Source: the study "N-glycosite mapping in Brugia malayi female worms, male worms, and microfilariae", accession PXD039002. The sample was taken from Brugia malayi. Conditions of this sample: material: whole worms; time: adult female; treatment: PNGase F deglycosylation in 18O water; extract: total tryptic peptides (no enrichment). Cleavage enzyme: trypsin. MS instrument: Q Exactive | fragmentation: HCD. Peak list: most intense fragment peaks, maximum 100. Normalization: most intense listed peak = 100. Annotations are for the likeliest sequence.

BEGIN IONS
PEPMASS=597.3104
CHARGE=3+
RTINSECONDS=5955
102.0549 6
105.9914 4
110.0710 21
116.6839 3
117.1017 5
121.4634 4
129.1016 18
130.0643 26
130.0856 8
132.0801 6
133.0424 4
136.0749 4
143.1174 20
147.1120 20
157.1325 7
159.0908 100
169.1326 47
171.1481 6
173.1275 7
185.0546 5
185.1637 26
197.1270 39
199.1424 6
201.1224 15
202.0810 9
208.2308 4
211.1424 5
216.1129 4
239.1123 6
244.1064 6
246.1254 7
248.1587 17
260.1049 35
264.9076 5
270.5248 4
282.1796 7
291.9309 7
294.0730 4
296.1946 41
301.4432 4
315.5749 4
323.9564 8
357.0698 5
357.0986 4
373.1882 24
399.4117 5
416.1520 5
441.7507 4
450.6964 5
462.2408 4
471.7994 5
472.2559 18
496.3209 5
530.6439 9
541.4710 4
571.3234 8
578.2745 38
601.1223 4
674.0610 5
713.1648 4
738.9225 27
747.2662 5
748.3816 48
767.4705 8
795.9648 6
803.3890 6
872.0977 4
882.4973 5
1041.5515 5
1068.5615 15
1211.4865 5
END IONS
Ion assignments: 147.1120 is y(1) +K, 248.1587 is y(2) +T, 246.1254 is y(4)++ +NE, 578.2745 is y(5) +S, 748.3816 is y(7) +GI, 260.1049 is b(2) +VC[+57.0215], 373.1882 is b(3) +L, 472.2559 is b(4) +V, 571.3234 is b(5) +V, 129.1016 is y(1)-H2O, 130.0856 is y(1)-NH3, 416.1520 is internal-DGWG, 102.0549 is imm. E, 133.0424 is imm. C(cam), 159.0908 is imm. W
Likeliest peptide: VC[+57.0215]LVVIDGWGISNETK
Estimated confidence: 99%
Modified residues: carbamidomethylation on C2
Elemental formula: C79H128N20O25S
Calculated mass: 1788.9080 Da
Precursor error: +0.8 ppm
Share of listed intensity explained: 41%
Bond coverage: 9 of 15
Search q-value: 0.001
Measured neutral mass: 1788.909 Da